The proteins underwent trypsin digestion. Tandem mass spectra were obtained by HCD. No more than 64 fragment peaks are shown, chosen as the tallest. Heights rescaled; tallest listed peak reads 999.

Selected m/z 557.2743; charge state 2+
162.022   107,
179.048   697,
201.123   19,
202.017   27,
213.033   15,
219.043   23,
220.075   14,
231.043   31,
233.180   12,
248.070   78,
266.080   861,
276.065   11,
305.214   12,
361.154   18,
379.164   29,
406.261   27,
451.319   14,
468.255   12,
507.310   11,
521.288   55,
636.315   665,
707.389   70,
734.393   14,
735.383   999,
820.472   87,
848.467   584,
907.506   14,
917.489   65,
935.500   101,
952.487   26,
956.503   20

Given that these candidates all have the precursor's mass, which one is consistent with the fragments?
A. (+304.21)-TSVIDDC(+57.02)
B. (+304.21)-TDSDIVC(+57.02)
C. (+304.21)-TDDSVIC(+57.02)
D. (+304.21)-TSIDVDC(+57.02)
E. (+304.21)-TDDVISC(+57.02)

(+304.21)-TDDVISC(+57.02), candidate E. Matched b and y ions: 4 for A, 4 for B, 5 for C, 4 for D and 9 for E.

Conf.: almost certain, 99%
Peak assignments: {"b4": 735.383, "y2": 266.080, "y1": 179.048, "b3": 636.315, "b5": 848.467, "b6": 935.500, "a5": 820.472, "y2-H2O": 248.070, "a4": 707.389, "b6-H2O": 917.489, "b2": 521.288, "y3": 379.164, "b1": 406.261, "int. IS": 201.123, "y3-H2O": 361.154, "a6": 907.506, "intact tag": 305.214}